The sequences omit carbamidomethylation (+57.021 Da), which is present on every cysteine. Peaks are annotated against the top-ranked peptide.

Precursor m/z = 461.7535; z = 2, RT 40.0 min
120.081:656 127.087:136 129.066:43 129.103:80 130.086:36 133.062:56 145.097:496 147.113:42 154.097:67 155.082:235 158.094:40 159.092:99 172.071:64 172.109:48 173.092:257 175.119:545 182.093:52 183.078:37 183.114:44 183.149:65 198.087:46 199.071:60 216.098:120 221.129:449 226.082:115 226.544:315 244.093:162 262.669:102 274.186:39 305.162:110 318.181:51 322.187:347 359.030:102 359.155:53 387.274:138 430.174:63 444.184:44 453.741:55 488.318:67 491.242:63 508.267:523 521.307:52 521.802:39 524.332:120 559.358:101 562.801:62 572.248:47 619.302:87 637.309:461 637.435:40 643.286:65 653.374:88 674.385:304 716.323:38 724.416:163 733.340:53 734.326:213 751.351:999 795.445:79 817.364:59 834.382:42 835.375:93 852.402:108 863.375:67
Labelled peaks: 175.119 [y1], 387.274 [y3], 488.318 [y4], 559.358 [y5], 674.385 [y6], 158.094 [y1-NH3], 221.129 [a2], 120.081 [F immonium]
Matches:
- TFDATVIR	high
Mods: none; Molecular formula: C41H67N11O13; Calculated mass: 921.4920 Da; Precursor mass error: +0.5 ppm; Bonds covered: 5 of 7; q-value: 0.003; Neutral mass: 921.492 Da
Likely co-fragmented peptide: QAFDQAAEHLVR, 3+, precursor 462.24. Ions: 274.186 [y2], 524.332 [y4], 653.374 [y5], 724.416 [y6], 795.445 [y7]

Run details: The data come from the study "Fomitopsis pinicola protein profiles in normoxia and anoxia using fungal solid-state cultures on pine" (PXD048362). This sample is of Fomitopsis pinicola origin. Proteins were subjected to digestion with trypsin. MS used: Orbitrap Exploris 480.